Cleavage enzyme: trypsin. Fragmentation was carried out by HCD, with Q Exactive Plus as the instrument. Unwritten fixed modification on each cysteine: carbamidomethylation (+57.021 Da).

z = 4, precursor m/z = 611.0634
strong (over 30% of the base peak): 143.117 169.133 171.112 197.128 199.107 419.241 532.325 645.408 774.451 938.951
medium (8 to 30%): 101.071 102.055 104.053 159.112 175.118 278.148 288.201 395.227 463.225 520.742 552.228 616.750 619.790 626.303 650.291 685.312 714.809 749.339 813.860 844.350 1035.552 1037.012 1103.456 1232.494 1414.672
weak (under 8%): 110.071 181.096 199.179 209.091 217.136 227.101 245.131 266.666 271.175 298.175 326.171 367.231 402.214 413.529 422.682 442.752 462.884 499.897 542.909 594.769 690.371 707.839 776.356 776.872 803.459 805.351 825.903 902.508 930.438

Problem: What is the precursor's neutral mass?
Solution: First m/z − 1.00728, then × 4: 2440.224 Da.

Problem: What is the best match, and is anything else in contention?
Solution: VAPTPVPEVHHEDMQELIMIR
Reliability: 0.99
Close rivals: none

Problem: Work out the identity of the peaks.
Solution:
  532.325 y(4)
  171.112 b(2)
  938.951 y(15) 2+
  419.241 y(3)
  199.107 internal PT
  169.133 internal PV-CO
  143.117 a(2)
  645.408 y(5)
  197.128 internal PV
  774.451 y(6)
  1037.012 y(17) 2+
  175.118 y(1)
  288.201 y(2)
  395.227 internal PTPV
  102.055 imm E
  101.071 imm Q
  463.225 internal PEVH
  104.053 imm M
  626.303 y(15) 3+
  1414.672 y(11)
  930.438 y(15)-NH3 2+
  271.175 y(2)-NH3
  266.666 y(4) 2+
  181.096 internal PT-H2O
  209.091 internal PE-H2O
  825.903 y(13) 2+
  402.214 y(3)-NH3
  110.071 imm H
  902.508 y(7)
  227.101 internal PE
  326.171 internal VPE
  707.839 y(11) 2+
  442.752 y(7)-H2O 2+
  217.136 internal IM-CO
  298.175 internal TPV
  245.131 internal IM

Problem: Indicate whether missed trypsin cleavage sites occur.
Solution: It has none.